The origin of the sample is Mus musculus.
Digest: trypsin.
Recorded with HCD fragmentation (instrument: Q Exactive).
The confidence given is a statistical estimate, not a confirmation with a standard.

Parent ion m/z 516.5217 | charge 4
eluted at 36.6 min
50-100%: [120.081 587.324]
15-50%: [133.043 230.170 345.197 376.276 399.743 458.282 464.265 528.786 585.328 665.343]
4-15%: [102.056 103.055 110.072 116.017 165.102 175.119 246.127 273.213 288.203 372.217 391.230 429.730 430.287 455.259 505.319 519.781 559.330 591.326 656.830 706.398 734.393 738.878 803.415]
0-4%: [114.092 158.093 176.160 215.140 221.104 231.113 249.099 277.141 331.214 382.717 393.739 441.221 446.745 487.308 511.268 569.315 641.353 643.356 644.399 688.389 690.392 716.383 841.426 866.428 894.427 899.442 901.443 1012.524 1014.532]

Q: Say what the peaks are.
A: 376.28 [y1 +K(tmt)], 505.32 [y2 +E], 331.21 [y3++ +R], 399.74 [y4++ +H], 464.27 [y5++ +E], 528.79 [y6++ +E], 585.33 [y7++ +L], 665.34 [y8++ +C(cam)], 738.88 [y9++ +F], 345.20 [b1 +(tmt)-D], 458.28 [b2 +L], 587.32 [b3 +E], 734.39 [b4 +F], 894.43 [b5 +C(cam)], 487.31 [y2-H2O], 644.40 [y3-NH3], 391.23 [y4-NH3++], 455.26 [y5-H2O++], 519.78 [y6-H2O++], 656.83 [y8-NH3++], 569.32 [b3-H2O], 716.38 [b4-H2O], 430.29 [a2], 559.33 [a3], 706.40 [a4], 866.43 [a5], 102.06 [imm(E)], 110.07 [imm(H)], 120.08 [imm(F)], 133.04 [imm(C(cam))], 230.17 [intact tag]

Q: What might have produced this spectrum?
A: (tmt)-DLEFC(cam)LEEHREK(tmt) [almost certain]